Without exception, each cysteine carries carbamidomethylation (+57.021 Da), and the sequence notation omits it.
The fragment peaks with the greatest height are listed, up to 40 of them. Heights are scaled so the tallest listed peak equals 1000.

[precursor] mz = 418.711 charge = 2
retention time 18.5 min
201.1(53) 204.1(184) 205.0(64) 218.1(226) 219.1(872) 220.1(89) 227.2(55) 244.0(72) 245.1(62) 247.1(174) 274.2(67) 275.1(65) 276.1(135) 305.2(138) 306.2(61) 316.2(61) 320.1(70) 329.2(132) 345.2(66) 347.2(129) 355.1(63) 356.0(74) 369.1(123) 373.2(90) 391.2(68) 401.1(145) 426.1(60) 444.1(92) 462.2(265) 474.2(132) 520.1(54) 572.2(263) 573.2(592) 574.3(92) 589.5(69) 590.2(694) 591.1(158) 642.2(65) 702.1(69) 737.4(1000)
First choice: VFQDEAK (0.99)
Mods: none
Matched intensity: 69%
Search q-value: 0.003
Neutral mass: 835.407 Da
Residues the ladder does not order: D4-E5, A6-K7
Fragment matches:
218.1 → y2 +AK
462.2 → y4 +DE
590.2 → y5 +Q
737.4 → y6 +F
369.1 → y6^2
247.1 → b2 +VF
201.1 → y2-NH3
329.2 → y3-H2O
572.2 → y5-H2O
573.2 → y5-NH3
219.1 → a2
347.2 → y3 or a3
574.3 → y5-NH3 iso1
591.1 → y5 iso1

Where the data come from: The biological source of the sample is Bacillus subtilis subsp. subtilis NCIB 3610 = ATCC 6051 = DSM 10. Sample conditions: strain: NCIB 3610; material: pellicle biofilm cells; time: 28 h. The digestion used trypsin. Fragmentation mode: HCD. Low-resolution MS/MS; allow 0.5 m/z on fragment masses.